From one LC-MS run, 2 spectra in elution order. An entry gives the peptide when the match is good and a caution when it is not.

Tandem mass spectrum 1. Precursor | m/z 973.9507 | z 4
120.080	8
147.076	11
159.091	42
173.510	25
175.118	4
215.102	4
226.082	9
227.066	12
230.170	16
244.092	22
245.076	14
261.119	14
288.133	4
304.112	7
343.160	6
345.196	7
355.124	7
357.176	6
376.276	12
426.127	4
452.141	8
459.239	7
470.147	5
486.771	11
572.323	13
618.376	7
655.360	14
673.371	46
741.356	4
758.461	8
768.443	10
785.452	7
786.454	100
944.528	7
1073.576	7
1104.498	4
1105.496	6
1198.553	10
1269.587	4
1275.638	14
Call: [TMT6plex]-DNLTLWTSDMQGDGEEQNK[TMT6plex]EALQDVEDEN[Ammonia-loss]Q
Conf.: 35%
Fragment matches:
y1: 147.076
Imm-W: 159.091
internal DV: 215.102
y2-H2O: 226.082
y2-NH3: 227.066
whole tag: 230.170
y2: 244.092
internal ED: 245.076
internal WT: 288.133
internal TSD: 304.112
internal QDV: 343.160
b1: 345.196
y3-H2O: 355.124
internal LQD: 357.176
b2: 459.239
y4-H2O: 470.147
b3: 572.323
b4-H2O: 655.360
b4: 673.371
a5: 758.461
b5-H2O: 768.443
b5: 786.454
b7: 1073.576
b9: 1275.638

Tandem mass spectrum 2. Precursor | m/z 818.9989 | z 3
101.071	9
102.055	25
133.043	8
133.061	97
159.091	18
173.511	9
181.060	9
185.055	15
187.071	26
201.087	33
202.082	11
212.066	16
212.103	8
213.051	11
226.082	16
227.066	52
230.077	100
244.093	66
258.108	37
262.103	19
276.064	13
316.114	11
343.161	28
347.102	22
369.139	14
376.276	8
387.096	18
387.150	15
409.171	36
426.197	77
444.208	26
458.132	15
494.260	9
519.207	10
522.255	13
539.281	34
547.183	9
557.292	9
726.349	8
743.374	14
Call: DNLTLWTSDSAGEEC[Carbamidomethyl]DAAEGAEN
Conf.: 90%
Fragment matches:
Imm-E: 102.055
Imm-C(cam): 133.043
y1: 133.061
Imm-W: 159.091
internal GE: 187.071
internal AE: 201.087
a2: 202.082
b2-H2O: 212.066
b2-NH3: 213.051
b2: 230.077
y2-H2O: 244.093
internal AGE: 258.108
y2: 262.103
internal C[Carbamidomethyl]D: 276.064
y3-NH3: 316.114
b3: 343.161
internal C[Carbamidomethyl]DA: 347.102
internal AGEE: 387.150
b4-H2O: 426.197
b4: 444.208
y5: 519.207
b5-H2O: 539.281
b5: 557.292
b6-NH3: 726.349
b6: 743.374

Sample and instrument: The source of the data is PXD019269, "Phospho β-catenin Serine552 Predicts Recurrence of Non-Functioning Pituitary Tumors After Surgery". The sample material stems from Homo sapiens. The protein sample was treated with trypsin for digestion. Instrument: LTQ Orbitrap, HCD.